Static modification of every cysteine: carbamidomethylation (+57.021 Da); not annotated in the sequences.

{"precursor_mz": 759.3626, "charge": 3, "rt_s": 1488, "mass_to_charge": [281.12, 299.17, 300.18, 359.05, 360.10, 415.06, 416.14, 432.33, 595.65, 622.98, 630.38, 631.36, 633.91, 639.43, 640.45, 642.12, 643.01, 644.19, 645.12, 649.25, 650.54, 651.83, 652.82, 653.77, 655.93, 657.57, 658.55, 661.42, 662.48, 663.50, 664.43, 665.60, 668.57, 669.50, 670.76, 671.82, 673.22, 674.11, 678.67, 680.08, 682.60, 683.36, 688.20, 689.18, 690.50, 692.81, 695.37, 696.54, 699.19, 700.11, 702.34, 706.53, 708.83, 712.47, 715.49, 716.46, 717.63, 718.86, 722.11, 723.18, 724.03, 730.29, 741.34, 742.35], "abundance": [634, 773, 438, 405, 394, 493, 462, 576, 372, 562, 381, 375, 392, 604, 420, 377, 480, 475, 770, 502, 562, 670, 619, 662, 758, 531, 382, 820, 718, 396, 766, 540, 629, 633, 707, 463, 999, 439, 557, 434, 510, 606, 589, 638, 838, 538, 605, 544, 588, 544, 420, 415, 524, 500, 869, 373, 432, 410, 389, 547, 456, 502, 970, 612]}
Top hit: [Acetyl]-MMM[Oxidation]QPSIKPADEGSAGDIIAR [possible]; alternatively [Acetyl]-MM[Oxidation]MQPSIKPADEGSAGDIIAR [unlikely]; alternatively [Acetyl]-M[Oxidation]MMQPSIKPADEGSAGDIIAR [unlikely]
Too few site-determining ions to place the modification firmly.
Peaks accounted for for the first candidate: 359.05 [y3]; 715.49 [y7]; 716.46 [y7 M+1]

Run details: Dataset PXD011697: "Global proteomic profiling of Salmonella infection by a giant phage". Sample details: organism: Salmonella enterica serovar Typhimurium; material: cells; medium: M9CA medium with glucose. The proteins were cleaved with trypsin. Which instrument? Orbitrap Fusion Lumos. Expect fragment mass errors of up to 0.5 m/z.